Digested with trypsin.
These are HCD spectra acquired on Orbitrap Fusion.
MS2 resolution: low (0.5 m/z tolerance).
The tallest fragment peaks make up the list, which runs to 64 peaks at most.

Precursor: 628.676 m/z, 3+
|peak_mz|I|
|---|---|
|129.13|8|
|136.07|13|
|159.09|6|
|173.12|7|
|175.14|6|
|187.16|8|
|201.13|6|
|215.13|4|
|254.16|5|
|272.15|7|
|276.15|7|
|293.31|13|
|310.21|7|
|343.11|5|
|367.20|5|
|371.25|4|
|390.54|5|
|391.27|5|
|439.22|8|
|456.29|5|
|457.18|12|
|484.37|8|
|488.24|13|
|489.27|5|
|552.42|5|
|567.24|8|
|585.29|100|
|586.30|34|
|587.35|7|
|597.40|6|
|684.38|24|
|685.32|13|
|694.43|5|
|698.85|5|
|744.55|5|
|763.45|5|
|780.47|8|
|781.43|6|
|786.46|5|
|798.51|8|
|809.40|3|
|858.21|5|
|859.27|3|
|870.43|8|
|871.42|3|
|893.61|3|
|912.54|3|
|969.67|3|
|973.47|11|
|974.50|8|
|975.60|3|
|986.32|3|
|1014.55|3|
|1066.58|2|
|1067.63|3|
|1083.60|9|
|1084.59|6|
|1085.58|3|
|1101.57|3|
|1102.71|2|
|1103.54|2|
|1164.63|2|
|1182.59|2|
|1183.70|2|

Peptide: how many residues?
18 residues.

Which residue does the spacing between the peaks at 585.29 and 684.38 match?
For a gap of 99.09, the match is valine (V), with residue mass 99.07.

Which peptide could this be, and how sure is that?
LGTLVLNSLCSVVPPDEK (confidence 99%)

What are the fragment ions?
m/z 129.13: y1-H2O
m/z 254.16: b3-H2O
m/z 272.15: b3
m/z 276.15: y2
m/z 293.31: y5^2+
m/z 367.20: b4-H2O
m/z 391.27: y3
m/z 484.37: b5
m/z 488.24: y4
m/z 489.27: y4 iso1
m/z 567.24: y5-H2O
m/z 585.29: y5
m/z 586.30: y5 iso1
m/z 597.40: b6
m/z 684.38: y6
m/z 685.32: y6 iso1
m/z 694.43: b7-NH3
m/z 780.47: b8-H2O
m/z 798.51: b8
m/z 870.43: y8
m/z 871.42: y8 iso1
m/z 973.47: y9
m/z 974.50: y9 iso1
m/z 1014.55: b10
m/z 1083.60: b11-H2O
m/z 1101.57: b11
m/z 1102.71: b11 iso1

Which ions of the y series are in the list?
y2, y3, y4, y5, y6, y8 and y9.

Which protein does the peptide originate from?
Unconventional myosin-X (Myo10, F8VQB6), residues 1443 to 1460.

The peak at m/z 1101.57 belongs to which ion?
Peak m/z 1101.57 -> b11: the first 11 residues (LGTLVLNSLCS), charge 1+.